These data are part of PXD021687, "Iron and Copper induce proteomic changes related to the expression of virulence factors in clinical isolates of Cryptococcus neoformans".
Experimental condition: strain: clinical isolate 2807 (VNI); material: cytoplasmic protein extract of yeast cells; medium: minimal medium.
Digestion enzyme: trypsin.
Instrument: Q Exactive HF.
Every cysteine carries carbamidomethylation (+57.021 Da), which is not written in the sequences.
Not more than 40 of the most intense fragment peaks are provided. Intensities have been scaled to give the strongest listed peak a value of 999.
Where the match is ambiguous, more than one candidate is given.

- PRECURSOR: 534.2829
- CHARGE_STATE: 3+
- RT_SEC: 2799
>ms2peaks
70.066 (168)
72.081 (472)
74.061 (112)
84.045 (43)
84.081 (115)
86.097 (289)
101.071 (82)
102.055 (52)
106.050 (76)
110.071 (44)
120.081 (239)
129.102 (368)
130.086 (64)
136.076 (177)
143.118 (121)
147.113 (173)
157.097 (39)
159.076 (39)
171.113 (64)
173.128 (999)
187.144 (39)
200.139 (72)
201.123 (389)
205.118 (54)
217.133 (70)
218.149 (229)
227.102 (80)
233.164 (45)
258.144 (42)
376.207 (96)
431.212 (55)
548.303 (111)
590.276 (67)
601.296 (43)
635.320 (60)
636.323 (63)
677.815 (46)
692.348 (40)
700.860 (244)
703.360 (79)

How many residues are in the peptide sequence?
14 residues long.

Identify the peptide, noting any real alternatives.
#1 TVAKVDHFLENEAK (confidence 0.99)

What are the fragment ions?
immonium V (72.081), y1++ (74.061), immonium E-H2O (84.045), immonium K-NH3 (84.081), immonium L/I (86.097), immonium E (102.055), immonium H (110.071), immonium F (120.081), y1-H2O (129.102), y1-NH3 (130.086), VA-CO internal (143.118), y1 (147.113), VA internal (171.113), a2 (173.128), y2-H2O (200.139), b2 (201.123), y2 (218.149), b7++ (376.207), y5 (590.276), y10++ (601.296), b12++ (692.348), y12++ (700.860), y6 (703.360)

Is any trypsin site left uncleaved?
Yes: after K4 (1 in all).

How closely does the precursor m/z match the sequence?
Theoretical m/z = 534.2825, thus error = +0.7 ppm.

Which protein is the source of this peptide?
6-phosphogluconate dehydrogenase, decarboxylating (CNAG_07561, J9VI11), residues 37 to 50; it is shared, with other genes numbering 1.

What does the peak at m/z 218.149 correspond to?
What appears at m/z 218.149 is y2, namely the last 2 residues (AK), charge 1+.